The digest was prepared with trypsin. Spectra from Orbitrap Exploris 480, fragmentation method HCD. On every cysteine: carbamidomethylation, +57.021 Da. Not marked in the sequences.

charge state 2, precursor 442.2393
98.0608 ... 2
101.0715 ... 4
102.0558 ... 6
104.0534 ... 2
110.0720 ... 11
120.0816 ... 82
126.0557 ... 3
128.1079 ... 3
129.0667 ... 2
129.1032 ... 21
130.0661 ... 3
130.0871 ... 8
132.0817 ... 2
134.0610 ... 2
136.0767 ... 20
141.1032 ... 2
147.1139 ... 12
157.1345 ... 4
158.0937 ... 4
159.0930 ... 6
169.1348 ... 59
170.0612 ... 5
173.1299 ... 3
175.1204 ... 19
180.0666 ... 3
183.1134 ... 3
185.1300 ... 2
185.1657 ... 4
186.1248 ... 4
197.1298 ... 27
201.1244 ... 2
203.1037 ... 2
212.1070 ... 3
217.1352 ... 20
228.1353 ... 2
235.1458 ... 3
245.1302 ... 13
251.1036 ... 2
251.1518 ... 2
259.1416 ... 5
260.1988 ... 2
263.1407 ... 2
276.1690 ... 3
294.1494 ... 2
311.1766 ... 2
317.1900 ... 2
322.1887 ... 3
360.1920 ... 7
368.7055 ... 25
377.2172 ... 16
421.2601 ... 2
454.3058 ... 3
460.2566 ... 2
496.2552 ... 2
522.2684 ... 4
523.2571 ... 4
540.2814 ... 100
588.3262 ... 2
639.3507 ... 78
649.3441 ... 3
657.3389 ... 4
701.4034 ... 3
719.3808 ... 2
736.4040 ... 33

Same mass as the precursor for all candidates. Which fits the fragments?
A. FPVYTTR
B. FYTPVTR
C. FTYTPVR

A, peptide FPVYTTR. For the b and y ions, the match counts are 8 for A, 4 for B and 3 for C.

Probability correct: 99%
Peak identities: 120.08 = imm(F); 136.08 = imm(Y); 158.09 = y(1)-NH3; 169.13 = int PV-CO; 175.12 = y(1); 197.13 = int PV; 203.10 = int TT; 217.14 = a(2); 235.15 = int VY-CO; 245.13 = b(2); 259.14 = y(2)-NH3; 263.14 = int VY; 276.17 = y(2); 311.18 = y(5)-H2O^2; 360.19 = y(3)-NH3; 368.71 = y(6)^2; 377.22 = y(3); 522.27 = y(4)-H2O; 523.26 = y(4)-NH3; 540.28 = y(4); 639.35 = y(5); 719.38 = y(6)-NH3; 736.40 = y(6)